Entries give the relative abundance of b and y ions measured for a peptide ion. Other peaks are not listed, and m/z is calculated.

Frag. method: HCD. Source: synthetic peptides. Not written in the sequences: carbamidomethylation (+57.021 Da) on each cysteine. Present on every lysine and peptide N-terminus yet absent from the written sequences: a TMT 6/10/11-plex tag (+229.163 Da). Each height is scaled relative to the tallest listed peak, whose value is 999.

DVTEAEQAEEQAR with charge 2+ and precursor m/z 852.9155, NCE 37
175.119 440 y1
246.156 90 y2
345.197 999 b1
374.215 280 y3
444.266 340 b2
503.257 270 y4
545.313 220 b3
632.300 70 y5
674.356 490 b4
703.337 120 y6
745.393 390 b5
831.396 280 y7
874.436 420 b6
960.438 120 y8
1002.494 250 b7
1031.475 290 y9
1073.531 140 b8
1160.518 140 y10
1202.574 120 b9
1261.566 280 y11
1331.616 90 b10
1360.634 310 y12
1459.675 60 b11
1530.712 80 b12

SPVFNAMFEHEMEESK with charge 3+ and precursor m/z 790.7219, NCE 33
317.202 310 b1
376.276 370 y1
463.308 430 y2
513.323 170 b3
559.771 440 y7²⁺
592.350 420 y3
624.292 100 y8²⁺
660.392 190 b4
695.345 460 b10²⁺
697.827 130 y9²⁺
721.393 500 y4
759.866 859 b11²⁺
774.435 220 b5
825.386 170 b12²⁺
845.472 549 b6
852.433 999 y5
889.908 200 b13²⁺
954.429 80 b14²⁺
976.512 480 b7
981.476 649 y6
1027.482 150 y15²⁺
1118.535 380 y7
1123.581 200 b8
1247.578 130 y8
1252.623 529 b9
1394.646 70 y9

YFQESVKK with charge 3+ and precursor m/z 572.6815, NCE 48
367.270 40 y2²⁺
376.276 999 y1
416.805 50 y3²⁺
460.321 80 y4²⁺
540.302 939 b2
668.361 460 b3
670.884 40 b7²⁺
733.534 80 y2
797.403 390 b4
884.435 340 b5
983.504 130 b6

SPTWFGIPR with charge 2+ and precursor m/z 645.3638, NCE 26
175.119 170 y1
272.172 250 y2
317.202 929 b1
385.256 40 y3
442.277 60 y4
487.266 30 y8²⁺
515.303 60 b3
589.346 80 y5
701.382 60 b4
848.450 100 b5
905.472 320 b6
973.525 999 y8
1018.556 639 b7
1115.609 60 b8

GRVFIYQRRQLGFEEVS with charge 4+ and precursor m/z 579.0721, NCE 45
106.050 999 y1
205.118 294 y2
222.150 685 b2²⁺
271.684 39 b3²⁺
287.192 157 b1
345.218 137 b4²⁺
401.760 235 b5²⁺
417.250 59 b8³⁺
443.293 137 b2
469.284 313 b9³⁺
483.292 235 b6²⁺
547.321 196 b7²⁺
549.665 137 b11³⁺
568.672 372 b12³⁺
617.695 255 b13³⁺
625.372 215 b8²⁺
660.709 607 b14³⁺
703.723 137 b15³⁺
767.452 78 b10²⁺
852.505 98 b12²⁺

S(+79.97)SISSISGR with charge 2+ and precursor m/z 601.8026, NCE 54
175.119 999 y1
232.140 210 y2
319.172 240 y3
397.169 70 b1
432.257 100 y4
519.289 120 y5
597.285 30 b3
606.321 140 y6
719.405 30 y7
806.437 40 y8

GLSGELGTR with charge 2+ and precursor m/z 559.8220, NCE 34
175.119 549 y1
276.167 30 y2
287.192 120 b1
333.188 60 y3
400.276 170 b2
446.272 779 y4
487.308 120 b3
544.329 150 b4
632.336 90 y6
673.372 999 b5
719.368 190 y7
786.456 330 b6
832.452 80 y8
843.477 270 b7
944.525 170 b8

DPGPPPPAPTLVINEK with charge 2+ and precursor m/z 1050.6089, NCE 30
345.197 999 b1
376.276 220 y1
442.250 60 b2
499.271 350 b3
505.318 90 y2
596.324 330 b4
619.361 170 y3
655.898 20 y10²⁺
693.377 130 b5
704.424 320 y11²⁺
732.445 150 y4
752.950 260 y12²⁺
790.430 30 b6
801.477 649 y13²⁺
829.988 40 y14²⁺
831.514 60 y5
878.514 370 y15²⁺
944.598 30 y6
958.520 150 b8
1142.698 240 y8
1156.620 20 b10
1213.735 30 y9
1269.704 30 b11
1310.788 120 y10
1368.772 40 b12
1407.841 250 y11
1481.857 20 b13
1504.894 200 y12
1595.899 10 b14
1601.946 120 y13
1658.968 20 y14
1724.942 10 b15
1756.021 130 y15

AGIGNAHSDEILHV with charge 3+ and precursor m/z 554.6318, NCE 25
255.145 470 y2
368.229 82 y3
425.740 329 b7²⁺
469.256 176 b8²⁺
471.313 24 b3
475.241 212 y8²⁺
481.313 24 y4
510.759 47 y9²⁺
526.770 165 b9²⁺
528.334 24 b4
567.781 12 y10²⁺
591.291 505 b10²⁺
596.291 12 y11²⁺
610.356 47 y5
642.377 141 b5
647.833 823 b11²⁺
681.344 12 y13²⁺
704.375 999 b12²⁺
713.414 294 b6
725.383 59 y6
772.905 24 b13²⁺
812.415 247 y7
949.474 47 y8

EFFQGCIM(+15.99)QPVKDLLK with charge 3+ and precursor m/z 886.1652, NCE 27
359.213 500 b1
376.276 666 y1
489.360 166 y2
506.281 333 b2
537.868 333 y5²⁺
602.444 666 y3
635.929 999 y7²⁺
653.350 333 b3
699.958 333 y8²⁺
717.471 333 y4
773.476 166 y9²⁺
781.408 333 b4
838.430 166 b5
938.544 500 y12²⁺
970.512 166 b12²⁺
1002.573 166 y13²⁺
1028.026 666 b13²⁺
1074.729 166 y5
1084.568 166 b14²⁺
1141.110 333 b15²⁺
1149.641 333 y15²⁺
1270.850 166 y7

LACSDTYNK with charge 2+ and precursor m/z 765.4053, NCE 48
343.254 999 b1
376.276 340 y1
414.291 450 b2
490.319 190 y2
574.322 140 b3
653.382 70 y3
661.354 50 b4
754.430 90 y4
776.381 270 b5
869.457 20 y5
877.429 40 b6
956.489 10 y6
1154.535 10 b8

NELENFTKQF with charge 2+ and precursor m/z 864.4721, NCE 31
166.086 20 y1
294.145 20 y2
344.213 220 b1
473.256 509 b2
586.340 280 b3
651.403 230 y3
715.382 400 b4
717.903 659 b8²⁺
752.450 250 y4
781.933 999 b9²⁺
829.425 280 b5
899.519 190 y5
976.494 230 b6
1013.562 300 y6
1077.541 150 b7
1142.604 240 y7
1255.688 240 y8
1384.731 130 y9
1434.799 20 b8

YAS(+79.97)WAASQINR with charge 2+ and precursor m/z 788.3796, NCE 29
175.119 509 y1
289.162 210 y2
393.234 999 b1
402.246 150 y3
464.271 679 b2
530.305 80 y4
617.337 290 y5
688.374 380 y6
759.411 420 y7
888.385 80 b5
945.490 689 y8
959.423 80 b6